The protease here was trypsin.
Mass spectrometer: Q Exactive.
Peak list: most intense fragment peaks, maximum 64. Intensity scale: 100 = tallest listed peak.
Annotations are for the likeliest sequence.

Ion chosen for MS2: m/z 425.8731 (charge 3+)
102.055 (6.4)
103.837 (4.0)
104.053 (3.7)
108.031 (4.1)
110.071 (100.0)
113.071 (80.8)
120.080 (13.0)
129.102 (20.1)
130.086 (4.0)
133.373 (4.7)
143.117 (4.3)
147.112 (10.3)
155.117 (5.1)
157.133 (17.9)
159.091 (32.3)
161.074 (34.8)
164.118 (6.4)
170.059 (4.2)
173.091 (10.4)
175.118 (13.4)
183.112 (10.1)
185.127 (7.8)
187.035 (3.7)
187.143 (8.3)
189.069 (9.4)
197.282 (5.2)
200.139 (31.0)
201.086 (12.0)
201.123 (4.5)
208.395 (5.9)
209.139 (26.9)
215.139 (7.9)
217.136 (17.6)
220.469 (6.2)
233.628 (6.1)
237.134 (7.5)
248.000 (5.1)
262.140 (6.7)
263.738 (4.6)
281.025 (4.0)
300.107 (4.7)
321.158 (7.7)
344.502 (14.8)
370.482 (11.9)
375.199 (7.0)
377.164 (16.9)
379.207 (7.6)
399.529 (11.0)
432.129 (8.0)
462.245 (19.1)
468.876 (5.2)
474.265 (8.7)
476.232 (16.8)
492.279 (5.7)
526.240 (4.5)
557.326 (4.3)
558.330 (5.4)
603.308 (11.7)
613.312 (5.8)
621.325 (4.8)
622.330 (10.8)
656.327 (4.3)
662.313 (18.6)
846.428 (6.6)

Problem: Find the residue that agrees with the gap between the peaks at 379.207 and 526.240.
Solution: The step is 147.033; methionine (M) with oxidation has residue mass 147.035 and matches it.

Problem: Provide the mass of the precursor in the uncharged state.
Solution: The m/z less the proton mass (1.00728), all multiplied by 3, is 1274.597 Da.

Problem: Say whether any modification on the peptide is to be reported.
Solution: Yes, the peptide has oxidation on M8.

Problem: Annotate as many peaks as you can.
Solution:
175.118 y1
379.207 y3
526.240 y4
237.134 b2
613.312 b6
462.245 y4-64
656.327 y6-64
209.139 a2
104.053 M immonium
110.071 H immonium
120.080 F immonium

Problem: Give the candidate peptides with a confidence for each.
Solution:
1. HVATFGHM[Oxidation]FGR [very strong, 99%]
Likely interfering peptide: IAELDKEVAER [z=3] - b2 185.127, y3 375.199, y4 474.265, y5 603.308, y7 846.428